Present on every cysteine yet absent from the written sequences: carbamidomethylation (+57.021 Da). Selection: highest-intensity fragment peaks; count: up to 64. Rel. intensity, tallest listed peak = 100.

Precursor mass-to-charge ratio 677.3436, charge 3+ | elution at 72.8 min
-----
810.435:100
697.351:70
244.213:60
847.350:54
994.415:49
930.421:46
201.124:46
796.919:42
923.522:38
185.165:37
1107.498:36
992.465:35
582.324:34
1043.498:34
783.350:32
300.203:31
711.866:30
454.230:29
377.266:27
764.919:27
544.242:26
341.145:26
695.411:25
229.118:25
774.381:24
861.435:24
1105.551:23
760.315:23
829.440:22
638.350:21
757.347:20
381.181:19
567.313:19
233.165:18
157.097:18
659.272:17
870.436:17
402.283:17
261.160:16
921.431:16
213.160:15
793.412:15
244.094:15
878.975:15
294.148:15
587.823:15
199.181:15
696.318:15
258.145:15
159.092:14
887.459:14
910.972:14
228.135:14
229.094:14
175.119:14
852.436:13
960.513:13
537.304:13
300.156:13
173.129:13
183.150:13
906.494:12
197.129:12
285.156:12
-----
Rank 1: DIKPENIIIFSTDYSM[+15.9949]K (99%)
Molecular formula: C91H144N20O30S
Calculated monoisotopic mass: 2029.0078 Da
Cleavages seen: 11 of 16
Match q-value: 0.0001
Protein: Protein kinase, putative (EHI_135190, C4M105)
Protein positions: 683-699
Order taken from the database: D1-I2, K3-N6, M16-K17
Peak labels: 294.148 (y2), 381.181 (y3), 544.242 (y4), 659.272 (y5), 760.315 (y6), 847.350 (y7), 994.415 (y8), 1107.498 (y9), 229.118 (b2), 697.351 (b6), 810.435 (b7), 923.522 (b8), 696.318 (y6-64), 783.350 (y7-64), 930.421 (y8-64), 1043.498 (y9-64), 793.412 (b7-17), 906.494 (b8-17), 201.124 (a2), 341.145 (int. PEN), 454.230 (int. PENI), 567.313 (int. PENII)
Probable co-eluting peptide: GVQADLVQLIASDDSDVRK, 3+, precursor 677.02. Ions: 157.097 (b2), 285.156 (b3), 402.283 (y3), 921.431 (y8), 992.465 (y9), 1105.551 (y10)

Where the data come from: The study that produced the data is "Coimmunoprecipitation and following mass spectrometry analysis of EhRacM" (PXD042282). The sample analysed here came from Entamoeba histolytica HM-1:IMSS. Conditions of this sample: strain: HM-1:IMSS; material: trophozoites; genotype: HA-EhRacM overexpression; treatment: DSP crosslinking; medium: BIS medium; extract: anti-HA co-immunoprecipitation eluate. Proteins were proteolysed with trypsin. Instrument of acquisition: Orbitrap Fusion Lumos.